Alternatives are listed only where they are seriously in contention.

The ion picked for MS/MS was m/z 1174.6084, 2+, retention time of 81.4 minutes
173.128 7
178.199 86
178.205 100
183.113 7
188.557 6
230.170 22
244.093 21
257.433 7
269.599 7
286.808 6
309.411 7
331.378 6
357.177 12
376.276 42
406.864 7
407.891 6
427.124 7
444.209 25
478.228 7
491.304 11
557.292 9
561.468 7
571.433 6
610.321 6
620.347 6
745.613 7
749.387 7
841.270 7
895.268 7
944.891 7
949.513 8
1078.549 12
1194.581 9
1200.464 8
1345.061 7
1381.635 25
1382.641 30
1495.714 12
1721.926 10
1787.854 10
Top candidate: SLQDIIAILGMDELSEEDK[+229.1629]
P(correct): 98%
Theoretical neutral mass: 2347.2031 Da | Share of listed intensity explained: 37% | Bonds covered: 9 of 18 | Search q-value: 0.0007 | Organism: Mus musculus | Precursor neutral mass: 2347.202 Da
Explained peaks:
- 173.13: a2
- 183.11: b2-H2O
- 230.17: whole tag
- 357.18: int LQD
- 376.28: y1
- 444.21: b4
- 491.30: y2
- 557.29: b5
- 620.35: y3
- 749.39: y4
- 949.51: y6
- 1078.55: y7
- 1381.64: y10
- 1382.64: y10 M+1

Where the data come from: The sample was prepared from Mus musculus. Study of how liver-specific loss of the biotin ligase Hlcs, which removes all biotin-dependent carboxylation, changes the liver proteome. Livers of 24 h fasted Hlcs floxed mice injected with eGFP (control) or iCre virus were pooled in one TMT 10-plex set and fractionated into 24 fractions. Recorded for this sample: run type: fraction series; material: liver; genotype: Hlcs floxed; time: 24 h fasted; tmt mix: eGFP-injected control and iCre-injected Hlcs liver knockout; fraction: 3. Enzyme: trypsin. Fragmentation: HCD; instrument: Orbitrap Fusion Lumos.